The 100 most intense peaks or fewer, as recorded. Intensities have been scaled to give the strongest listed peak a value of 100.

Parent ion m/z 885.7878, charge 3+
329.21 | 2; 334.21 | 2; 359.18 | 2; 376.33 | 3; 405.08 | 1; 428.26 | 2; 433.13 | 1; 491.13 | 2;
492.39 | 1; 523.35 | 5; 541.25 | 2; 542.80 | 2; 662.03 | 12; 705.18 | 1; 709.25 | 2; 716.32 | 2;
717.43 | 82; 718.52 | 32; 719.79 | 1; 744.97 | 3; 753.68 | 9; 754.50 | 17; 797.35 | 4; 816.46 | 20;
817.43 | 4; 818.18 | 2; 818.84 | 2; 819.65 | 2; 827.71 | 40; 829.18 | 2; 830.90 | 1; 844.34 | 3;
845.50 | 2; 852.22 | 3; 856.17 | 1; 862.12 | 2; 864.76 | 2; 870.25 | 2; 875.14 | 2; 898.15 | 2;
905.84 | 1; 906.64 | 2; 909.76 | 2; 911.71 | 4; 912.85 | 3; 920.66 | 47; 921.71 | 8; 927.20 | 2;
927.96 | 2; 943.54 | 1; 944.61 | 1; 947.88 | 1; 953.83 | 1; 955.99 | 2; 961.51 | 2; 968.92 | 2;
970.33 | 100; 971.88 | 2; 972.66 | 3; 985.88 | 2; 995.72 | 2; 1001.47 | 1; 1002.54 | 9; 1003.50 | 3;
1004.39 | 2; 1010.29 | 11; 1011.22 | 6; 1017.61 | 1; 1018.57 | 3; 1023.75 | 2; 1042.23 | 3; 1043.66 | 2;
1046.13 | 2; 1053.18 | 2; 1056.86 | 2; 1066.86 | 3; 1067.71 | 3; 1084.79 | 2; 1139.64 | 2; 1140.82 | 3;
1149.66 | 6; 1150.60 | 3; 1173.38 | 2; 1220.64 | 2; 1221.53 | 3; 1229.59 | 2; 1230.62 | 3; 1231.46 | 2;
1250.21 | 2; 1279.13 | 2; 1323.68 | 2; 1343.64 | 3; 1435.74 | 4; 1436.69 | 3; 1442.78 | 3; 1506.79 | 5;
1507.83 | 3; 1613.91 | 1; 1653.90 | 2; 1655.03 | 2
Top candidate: none found

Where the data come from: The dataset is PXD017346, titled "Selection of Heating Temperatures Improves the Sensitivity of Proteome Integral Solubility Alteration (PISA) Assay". The sample analysed here came from Homo sapiens. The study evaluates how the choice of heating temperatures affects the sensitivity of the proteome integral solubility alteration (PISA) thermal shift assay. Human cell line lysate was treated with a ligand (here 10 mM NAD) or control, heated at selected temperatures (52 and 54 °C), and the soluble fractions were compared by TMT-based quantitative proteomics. Peptides were produced with trypsin as the protease. These are CID spectra acquired on Orbitrap Fusion. The fragment scans are low resolution (about ±0.5 m/z).